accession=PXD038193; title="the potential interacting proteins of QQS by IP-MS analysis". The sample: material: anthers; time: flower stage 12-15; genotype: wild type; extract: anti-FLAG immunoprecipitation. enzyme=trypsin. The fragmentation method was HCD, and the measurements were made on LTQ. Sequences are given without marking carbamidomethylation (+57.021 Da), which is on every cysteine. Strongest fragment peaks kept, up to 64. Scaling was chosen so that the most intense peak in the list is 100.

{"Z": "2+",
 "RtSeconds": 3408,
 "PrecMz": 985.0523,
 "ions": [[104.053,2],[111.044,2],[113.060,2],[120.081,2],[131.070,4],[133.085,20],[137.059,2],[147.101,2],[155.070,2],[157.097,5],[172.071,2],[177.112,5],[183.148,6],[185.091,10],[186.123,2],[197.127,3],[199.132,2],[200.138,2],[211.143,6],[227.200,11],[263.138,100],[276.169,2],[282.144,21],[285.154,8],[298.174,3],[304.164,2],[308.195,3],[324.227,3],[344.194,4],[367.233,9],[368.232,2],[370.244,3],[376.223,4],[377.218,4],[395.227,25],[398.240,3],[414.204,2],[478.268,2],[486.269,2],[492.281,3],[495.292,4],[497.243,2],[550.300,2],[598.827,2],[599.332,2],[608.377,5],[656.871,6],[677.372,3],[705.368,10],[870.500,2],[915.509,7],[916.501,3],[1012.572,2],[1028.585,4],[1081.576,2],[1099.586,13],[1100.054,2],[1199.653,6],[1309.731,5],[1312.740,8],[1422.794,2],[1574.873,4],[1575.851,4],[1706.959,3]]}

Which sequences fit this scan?
SPPLPPGPWGLPIIGNLPF - confident

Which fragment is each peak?
imm F (120.081), a2+ (157.097), internal GN (172.071), internal PL-CO (183.148), b2+ (185.091), internal PL (211.143), y2+ (263.138), b3+ (282.144), internal IGN (285.154), internal PPL (308.195), internal LPI (324.227), a4+ (367.233), y3+ (376.223), b4-H2O+ (377.218), b4+ (395.227), internal IIGN (398.240), b5+ (492.281), internal PIIGN (495.292), internal PIIGNL (608.377), y8+ (870.500), b11-H2O+ (1081.576), b11+ (1099.586), b13+ (1309.731), b14+ (1422.794), y15+ (1574.873), b16-H2O+ (1575.851), b17+ (1706.959)

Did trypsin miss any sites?
No, none.

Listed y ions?
y2, y3, y8 and y15.